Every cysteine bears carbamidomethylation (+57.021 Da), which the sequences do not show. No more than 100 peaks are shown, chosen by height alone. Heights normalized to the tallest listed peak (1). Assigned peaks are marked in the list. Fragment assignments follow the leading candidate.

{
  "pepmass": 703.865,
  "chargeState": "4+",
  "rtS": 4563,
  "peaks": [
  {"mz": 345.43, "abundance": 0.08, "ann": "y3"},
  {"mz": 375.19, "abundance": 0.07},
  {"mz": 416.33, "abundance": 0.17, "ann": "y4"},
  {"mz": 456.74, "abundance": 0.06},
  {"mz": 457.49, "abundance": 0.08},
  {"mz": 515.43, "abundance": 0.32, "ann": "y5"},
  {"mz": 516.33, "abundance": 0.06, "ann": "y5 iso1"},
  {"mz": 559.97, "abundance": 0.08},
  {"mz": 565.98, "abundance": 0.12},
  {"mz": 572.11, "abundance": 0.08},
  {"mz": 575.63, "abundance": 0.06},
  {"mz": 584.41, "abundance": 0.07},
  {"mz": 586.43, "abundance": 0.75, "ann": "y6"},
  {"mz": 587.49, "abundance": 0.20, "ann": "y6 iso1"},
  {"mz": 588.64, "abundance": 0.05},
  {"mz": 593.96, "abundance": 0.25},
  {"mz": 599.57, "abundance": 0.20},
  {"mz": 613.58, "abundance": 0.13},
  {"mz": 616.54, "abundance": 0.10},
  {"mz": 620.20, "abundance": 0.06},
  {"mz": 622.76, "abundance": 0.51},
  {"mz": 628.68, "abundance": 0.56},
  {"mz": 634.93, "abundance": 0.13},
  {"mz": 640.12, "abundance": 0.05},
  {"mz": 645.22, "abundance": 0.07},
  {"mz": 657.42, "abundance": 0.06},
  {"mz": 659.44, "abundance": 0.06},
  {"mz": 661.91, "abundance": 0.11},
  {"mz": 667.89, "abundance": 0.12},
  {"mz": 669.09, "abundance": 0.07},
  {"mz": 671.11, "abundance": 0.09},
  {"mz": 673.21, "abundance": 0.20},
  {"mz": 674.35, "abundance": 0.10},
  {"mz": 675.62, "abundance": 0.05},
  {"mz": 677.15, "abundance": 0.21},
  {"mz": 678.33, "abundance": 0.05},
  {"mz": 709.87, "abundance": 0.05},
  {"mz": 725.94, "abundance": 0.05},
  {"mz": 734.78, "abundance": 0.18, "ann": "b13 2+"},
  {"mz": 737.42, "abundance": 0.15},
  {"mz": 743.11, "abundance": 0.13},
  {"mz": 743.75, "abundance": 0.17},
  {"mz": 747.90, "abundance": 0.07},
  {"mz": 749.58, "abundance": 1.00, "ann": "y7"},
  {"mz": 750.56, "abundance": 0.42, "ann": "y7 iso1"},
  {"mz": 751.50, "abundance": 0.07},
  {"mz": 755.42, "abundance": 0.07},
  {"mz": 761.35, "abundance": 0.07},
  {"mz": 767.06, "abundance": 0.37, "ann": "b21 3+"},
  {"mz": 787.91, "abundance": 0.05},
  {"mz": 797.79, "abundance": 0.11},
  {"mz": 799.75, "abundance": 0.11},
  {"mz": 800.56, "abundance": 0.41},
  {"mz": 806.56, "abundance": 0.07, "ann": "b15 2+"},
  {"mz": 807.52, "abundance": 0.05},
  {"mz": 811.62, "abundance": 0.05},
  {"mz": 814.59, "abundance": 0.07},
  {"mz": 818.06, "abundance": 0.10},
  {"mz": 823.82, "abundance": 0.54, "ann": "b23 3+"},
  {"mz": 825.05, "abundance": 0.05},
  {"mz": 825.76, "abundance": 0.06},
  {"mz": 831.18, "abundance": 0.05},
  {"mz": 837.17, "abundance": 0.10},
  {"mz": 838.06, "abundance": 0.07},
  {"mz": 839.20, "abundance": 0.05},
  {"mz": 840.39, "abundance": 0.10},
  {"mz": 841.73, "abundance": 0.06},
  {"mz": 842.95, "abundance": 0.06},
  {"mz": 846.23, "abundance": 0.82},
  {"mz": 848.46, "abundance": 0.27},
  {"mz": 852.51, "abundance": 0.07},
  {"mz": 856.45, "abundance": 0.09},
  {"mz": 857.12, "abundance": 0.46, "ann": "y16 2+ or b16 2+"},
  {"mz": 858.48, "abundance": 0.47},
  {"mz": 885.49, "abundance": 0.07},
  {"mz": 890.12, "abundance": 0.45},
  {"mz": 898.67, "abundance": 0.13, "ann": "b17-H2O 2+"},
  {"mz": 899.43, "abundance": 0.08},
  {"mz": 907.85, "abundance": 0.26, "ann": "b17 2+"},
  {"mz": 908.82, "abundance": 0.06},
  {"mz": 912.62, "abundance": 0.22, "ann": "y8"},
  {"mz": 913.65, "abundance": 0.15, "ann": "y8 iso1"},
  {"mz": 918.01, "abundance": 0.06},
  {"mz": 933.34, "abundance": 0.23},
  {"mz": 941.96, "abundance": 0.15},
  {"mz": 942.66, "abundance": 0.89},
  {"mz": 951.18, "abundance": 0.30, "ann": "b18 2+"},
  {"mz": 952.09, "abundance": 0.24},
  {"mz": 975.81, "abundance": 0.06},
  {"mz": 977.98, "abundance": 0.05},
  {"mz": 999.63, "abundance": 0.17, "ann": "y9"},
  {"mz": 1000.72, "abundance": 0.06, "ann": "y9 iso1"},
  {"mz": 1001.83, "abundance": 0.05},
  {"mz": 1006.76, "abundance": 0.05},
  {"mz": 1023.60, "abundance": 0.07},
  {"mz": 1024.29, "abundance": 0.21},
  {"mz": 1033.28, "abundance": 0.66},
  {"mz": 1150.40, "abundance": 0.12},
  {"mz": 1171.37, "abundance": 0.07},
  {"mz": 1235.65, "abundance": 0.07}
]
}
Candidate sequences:
1) LKPVAAEVYEHTEGSTTSYYAVAVVK (confidence 99%)
PTMs: none
Formula: C128H198N30O41
Theoretical neutral mass: 2811.4331 Da
Explained intensity: 34%
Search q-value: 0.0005
Source protein: Ovotransferrin (TFEW, Q4ADJ6)

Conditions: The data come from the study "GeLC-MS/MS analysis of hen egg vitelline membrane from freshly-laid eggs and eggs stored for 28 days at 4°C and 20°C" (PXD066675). Derived from Gallus gallus. The proteins had been digested by trypsin. Spectra from LTQ Orbitrap Velos. Fragment tolerance: 0.5 m/z.